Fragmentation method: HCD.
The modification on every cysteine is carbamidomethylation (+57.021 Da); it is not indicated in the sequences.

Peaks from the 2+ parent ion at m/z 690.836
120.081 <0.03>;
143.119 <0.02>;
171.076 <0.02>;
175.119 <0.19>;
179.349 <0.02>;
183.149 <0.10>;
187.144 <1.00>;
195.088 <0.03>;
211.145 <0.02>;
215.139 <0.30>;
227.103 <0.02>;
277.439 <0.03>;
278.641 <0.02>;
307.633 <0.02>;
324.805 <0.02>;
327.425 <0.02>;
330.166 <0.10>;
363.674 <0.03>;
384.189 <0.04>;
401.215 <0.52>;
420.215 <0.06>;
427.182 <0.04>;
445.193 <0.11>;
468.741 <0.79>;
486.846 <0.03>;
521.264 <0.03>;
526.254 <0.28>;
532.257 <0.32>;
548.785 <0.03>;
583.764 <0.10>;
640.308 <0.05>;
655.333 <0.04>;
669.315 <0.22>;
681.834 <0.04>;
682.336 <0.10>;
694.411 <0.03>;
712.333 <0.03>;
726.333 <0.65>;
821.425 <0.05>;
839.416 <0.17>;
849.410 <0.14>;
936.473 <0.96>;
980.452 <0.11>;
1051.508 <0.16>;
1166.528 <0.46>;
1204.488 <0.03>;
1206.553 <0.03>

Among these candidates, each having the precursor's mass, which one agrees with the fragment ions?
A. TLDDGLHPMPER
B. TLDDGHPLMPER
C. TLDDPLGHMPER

(C)

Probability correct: 99%
Explained peaks: a2 = 187.14; y8 = 936.47; y8²⁺ = 468.74; y6 = 726.33; y3 = 401.22; y10 = 1166.53; y4 = 532.26; b2 = 215.14; y9²⁺ = 526.25; y5 = 669.32; y1 = 175.12; y7 = 839.42; y9 = 1051.51; b8 = 849.41; b4 = 445.19; b9 = 980.45; b3 = 330.17; internal PL-CO = 183.15; y10²⁺ = 583.76; y7²⁺ = 420.22; y11²⁺ = 640.31; y3-NH3 = 384.19; b4-H2O = 427.18; parent-H2O²⁺ = 681.83; b6 = 655.33; b11 = 1206.55; internal GH = 195.09; y6²⁺ = 363.67; internal PL = 211.15; internal PE = 227.10